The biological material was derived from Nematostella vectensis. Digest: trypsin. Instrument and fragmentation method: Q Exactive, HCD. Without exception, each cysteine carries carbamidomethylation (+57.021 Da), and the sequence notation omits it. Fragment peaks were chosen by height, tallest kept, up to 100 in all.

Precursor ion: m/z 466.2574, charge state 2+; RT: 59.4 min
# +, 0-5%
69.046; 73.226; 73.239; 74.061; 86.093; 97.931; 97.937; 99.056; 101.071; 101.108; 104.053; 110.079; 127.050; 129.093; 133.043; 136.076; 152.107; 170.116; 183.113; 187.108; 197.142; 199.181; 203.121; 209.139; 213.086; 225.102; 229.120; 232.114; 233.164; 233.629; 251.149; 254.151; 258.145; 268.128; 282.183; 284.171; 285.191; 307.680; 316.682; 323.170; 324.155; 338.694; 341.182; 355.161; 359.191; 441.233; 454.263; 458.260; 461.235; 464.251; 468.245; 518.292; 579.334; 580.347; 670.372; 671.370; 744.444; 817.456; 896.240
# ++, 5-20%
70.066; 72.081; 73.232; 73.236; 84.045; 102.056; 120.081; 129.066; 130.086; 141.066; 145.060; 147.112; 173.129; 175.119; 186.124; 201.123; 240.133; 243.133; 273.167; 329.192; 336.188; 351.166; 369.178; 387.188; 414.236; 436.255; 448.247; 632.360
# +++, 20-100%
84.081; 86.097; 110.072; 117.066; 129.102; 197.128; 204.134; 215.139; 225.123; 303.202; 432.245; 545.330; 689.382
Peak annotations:
147.11	y1 +K
204.13	y2 +G
303.20	y3 +V
432.25	y4 +E
545.33	y5 +L
273.17	y5^2+
632.36	y6 +S
316.68	y6^2+
689.38	y7 +G
243.13	b2 +EL
387.19	b4 +GS
129.10	y1-18
130.09	y1-17
186.12	y2-18
187.11	y2-17
285.19	y3-18
414.24	y4-18
307.68	y6-18^2+
671.37	y7-18
336.19	y7-18^2+
225.12	b2-18
369.18	b4-18
102.06	a1
215.14	a2
359.19	a4
117.07	internal-GS-28
127.05	internal-GS-18
145.06	internal-GS
173.13	internal-SL-28
183.11	internal-SL-18
201.12	internal-SL
229.12	internal-EV
240.13	internal-LGS-18
258.15	internal-LGS
72.08	imm. V
84.05	imm. E-18
84.08	imm. K-17
86.10	imm. L/I
101.11	imm. K
Plausible peptides: {"ELGSLEVGK": "99%"}
Molecular formula: C40H70N10O15; Mass error: -2.1 ppm; Share of listed intensity explained: 70%; Neutral mass: 930.500 Da; Order not shown by the fragments: E1-L2